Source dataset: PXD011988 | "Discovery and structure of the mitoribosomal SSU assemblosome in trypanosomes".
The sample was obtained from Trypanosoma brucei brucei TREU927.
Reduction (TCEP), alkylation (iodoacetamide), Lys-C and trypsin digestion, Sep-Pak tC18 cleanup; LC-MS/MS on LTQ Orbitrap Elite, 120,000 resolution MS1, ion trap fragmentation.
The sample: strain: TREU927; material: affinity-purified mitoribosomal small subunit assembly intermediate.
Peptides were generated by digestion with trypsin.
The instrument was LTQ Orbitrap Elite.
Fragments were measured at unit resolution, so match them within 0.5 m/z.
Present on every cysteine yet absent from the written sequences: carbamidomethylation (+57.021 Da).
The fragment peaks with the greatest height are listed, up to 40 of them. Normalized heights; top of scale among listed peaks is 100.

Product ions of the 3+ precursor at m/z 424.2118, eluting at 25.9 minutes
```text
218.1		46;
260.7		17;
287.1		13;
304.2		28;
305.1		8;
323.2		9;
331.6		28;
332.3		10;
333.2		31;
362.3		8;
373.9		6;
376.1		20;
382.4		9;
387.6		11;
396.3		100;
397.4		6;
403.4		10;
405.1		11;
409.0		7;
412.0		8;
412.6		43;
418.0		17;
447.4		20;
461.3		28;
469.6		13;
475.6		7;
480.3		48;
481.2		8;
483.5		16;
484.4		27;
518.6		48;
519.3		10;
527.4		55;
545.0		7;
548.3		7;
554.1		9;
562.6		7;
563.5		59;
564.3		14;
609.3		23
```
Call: FRPFNEFDAK, 0.99
Mods: none; Chemical formula: C60H83N15O16; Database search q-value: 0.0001; From protein: LysM domain-containing protein (Tb05.45E22.300, Q57Z45); Location: 101-110; Taxon: Trypanosoma brucei; Measured neutral mass: 1269.614 Da; Stretches of unproven order: F1-R2, P3-F4, A9-K10
Marked peaks: y2 (218.1) | b2 (304.2) | b5^2 (331.6) | y3 (333.2) | y6^2 (362.3) | b6^2 (396.3) | y4 (480.3) | y4 M+1 (481.2) | y8^2 (484.4) | b8^2 (527.4) | b4 (548.3) | y5 (609.3)